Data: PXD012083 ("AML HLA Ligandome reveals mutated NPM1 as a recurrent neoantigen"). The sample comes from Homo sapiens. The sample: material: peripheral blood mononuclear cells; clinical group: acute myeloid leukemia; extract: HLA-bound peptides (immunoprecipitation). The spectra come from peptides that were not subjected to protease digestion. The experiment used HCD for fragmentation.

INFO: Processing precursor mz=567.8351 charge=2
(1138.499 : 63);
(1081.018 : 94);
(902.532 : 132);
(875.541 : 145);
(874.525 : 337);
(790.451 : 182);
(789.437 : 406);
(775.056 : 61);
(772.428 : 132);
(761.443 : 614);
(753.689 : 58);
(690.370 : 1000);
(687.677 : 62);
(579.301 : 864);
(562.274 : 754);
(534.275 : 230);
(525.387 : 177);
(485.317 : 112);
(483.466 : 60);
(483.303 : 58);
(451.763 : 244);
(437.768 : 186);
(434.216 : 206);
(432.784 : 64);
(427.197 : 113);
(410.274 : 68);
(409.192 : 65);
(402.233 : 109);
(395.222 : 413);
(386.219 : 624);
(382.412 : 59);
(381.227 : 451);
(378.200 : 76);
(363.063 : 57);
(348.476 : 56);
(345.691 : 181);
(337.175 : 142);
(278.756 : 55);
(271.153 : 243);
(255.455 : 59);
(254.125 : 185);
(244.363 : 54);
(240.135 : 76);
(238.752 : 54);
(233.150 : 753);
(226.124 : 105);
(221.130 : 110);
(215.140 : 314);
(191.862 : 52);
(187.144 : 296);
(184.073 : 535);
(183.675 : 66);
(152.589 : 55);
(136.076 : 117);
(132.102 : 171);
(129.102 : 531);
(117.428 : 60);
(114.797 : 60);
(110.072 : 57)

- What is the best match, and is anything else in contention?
  NRYQKVLTL
How sure: 0.99

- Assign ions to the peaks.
  132.102,y1+
233.150,y2+
271.153,b2+
434.216,b3+
562.274,b4+
690.370,b5+
345.691,b5++
789.437,b6+
395.222,b6++
902.532,b7+
451.763,b7++
215.140,y2-H2O+
254.125,b2-NH3+
337.175,b5-NH3++
386.219,b6-H2O++
761.443,a6+
874.525,a7+
136.076,immonium Y

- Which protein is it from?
  Macrophage colony-stimulating factor 1 receptor (CSF1R, P07333), residues 255 to 263.

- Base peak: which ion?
  m/z 690.370: b5+, the first 5 residues (NRYQK), charge 1+.

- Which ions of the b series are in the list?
  b2, b3, b4, b5, b6 and b7.

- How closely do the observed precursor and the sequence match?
  Against the calculated m/z of 567.8351, the error is 0.0 ppm.